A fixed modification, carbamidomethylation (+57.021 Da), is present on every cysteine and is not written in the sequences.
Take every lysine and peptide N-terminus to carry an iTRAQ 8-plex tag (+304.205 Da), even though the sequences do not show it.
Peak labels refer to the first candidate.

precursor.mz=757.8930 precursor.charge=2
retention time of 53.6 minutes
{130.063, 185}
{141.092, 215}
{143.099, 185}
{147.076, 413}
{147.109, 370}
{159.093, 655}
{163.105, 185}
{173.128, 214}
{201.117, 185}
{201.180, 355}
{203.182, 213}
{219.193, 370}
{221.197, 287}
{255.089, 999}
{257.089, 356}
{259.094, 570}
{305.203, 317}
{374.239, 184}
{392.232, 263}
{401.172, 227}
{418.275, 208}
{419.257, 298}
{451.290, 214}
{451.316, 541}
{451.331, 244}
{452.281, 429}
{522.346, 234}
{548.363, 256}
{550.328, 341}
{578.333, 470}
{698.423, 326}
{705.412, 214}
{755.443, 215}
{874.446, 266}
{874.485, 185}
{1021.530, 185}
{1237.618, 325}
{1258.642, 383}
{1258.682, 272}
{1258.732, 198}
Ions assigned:
ion	m/z
y1 +Q	147.076
b2 +SW	578.333
b5 +PAQ	874.485
b6 +F	1021.530
b8-H2O	1237.618
a2	550.328
immonium W	159.093
Top candidate: SWPAQFFSLQ
ID confidence: fair, 70%
Could also be: none

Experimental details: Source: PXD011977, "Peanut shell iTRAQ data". Organism(s): Arachis hypogaea. Conditions of this sample: run type: fraction series; material: shell; extract: high-pH reversed-phase peptide fraction; itraq channels: mixed treatment conditions. Enzyme: trypsin. Data acquired on TripleTOF 5600.